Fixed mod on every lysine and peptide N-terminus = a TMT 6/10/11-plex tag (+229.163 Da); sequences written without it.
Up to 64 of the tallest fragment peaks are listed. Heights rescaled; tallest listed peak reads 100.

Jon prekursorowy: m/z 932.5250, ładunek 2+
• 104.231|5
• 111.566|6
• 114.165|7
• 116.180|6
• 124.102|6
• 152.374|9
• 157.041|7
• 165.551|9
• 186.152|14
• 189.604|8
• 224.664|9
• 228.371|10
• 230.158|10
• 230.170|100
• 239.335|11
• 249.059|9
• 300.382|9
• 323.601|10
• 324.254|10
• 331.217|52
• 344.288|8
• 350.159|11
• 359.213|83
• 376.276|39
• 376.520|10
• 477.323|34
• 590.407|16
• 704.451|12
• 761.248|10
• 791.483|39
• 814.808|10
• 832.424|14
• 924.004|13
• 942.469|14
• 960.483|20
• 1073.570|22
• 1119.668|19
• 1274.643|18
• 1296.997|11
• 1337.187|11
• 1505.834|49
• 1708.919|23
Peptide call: EPSTTSQISNLTK, 99%
Mods: only the fixed ones | Formula: C74[13C]8H140N18[15N]2O28 | Error: -0.0 ppm | Organism: Canis lupus | Neutral mass: 1863.035 Da | Stretches of unproven order: P2-S6
Peak assignments:
230.170 → intact tag
331.217 → a1
359.213 → b1
376.276 → y1
477.323 → y2
590.407 → y3
704.451 → y4
791.483 → y5
832.424 → b6
924.004 → p-NH3^2
942.469 → b7-H2O
960.483 → b7
1073.570 → b8
1274.643 → b10
1505.834 → y12

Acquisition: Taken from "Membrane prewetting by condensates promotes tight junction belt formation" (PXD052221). Species: Canis lupus familiaris. The sample was digested using trypsin. Instrument for these spectra: Orbitrap Fusion Lumos.